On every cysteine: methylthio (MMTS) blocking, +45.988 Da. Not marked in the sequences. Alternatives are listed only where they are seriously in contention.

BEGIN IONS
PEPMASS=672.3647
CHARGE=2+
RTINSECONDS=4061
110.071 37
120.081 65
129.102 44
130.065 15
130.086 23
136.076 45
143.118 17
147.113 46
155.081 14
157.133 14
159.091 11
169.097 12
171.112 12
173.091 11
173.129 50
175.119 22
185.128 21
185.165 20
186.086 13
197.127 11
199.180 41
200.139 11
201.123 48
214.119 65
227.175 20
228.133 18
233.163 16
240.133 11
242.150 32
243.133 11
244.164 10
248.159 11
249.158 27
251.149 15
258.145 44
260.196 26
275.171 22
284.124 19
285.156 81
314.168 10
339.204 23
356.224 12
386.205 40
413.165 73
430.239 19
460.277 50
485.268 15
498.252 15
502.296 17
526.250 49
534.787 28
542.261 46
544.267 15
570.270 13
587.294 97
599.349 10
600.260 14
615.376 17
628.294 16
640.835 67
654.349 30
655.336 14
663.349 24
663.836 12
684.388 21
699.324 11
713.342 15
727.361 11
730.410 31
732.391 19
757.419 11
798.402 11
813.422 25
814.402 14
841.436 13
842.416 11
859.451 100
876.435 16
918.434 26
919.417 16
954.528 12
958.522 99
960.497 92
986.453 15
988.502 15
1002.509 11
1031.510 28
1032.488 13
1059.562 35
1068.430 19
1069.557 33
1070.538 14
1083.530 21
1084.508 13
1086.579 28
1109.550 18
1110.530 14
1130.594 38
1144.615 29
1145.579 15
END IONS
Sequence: SGLQVEDLNQLK, 0.99
Calculated monoisotopic mass: 1342.7092 Da; Cleavages seen: 8 of 11; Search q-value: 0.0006; Protein match: tetrahydrofolate synthase (Fpgs, A0ABK0LTV5); Location: 86-97; Observed mass: 1342.715 Da; Residues the ladder does not order: S1-L3, N9-Q10
Peaks accounted for: y1 (147.11), y2 (260.20), y4 (502.30), y5 (615.38), y6 (730.41), y7 (859.45), y8 (958.52), y9 (1086.58), b3 (258.15), b4 (386.21), b5 (485.27), b8 (842.42), b10 (1084.51), y1-H2O (129.10), y1-NH3 (130.09), y7-H2O (841.44), y9-NH3 (1069.56), y9-H2O²⁺ (534.79), b3-H2O (240.13), precursor-H2O²⁺ (663.35), precursor-NH3²⁺ (663.84)

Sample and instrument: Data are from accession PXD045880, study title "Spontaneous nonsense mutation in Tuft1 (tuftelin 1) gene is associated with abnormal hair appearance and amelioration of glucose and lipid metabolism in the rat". The analysed material came from Rattus norvegicus. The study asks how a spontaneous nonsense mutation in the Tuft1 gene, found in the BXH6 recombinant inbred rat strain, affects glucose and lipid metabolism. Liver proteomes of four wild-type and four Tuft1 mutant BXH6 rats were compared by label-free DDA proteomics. The digest was prepared with trypsin. Note that the data were acquired on Orbitrap Exploris 480 with HCD fragmentation.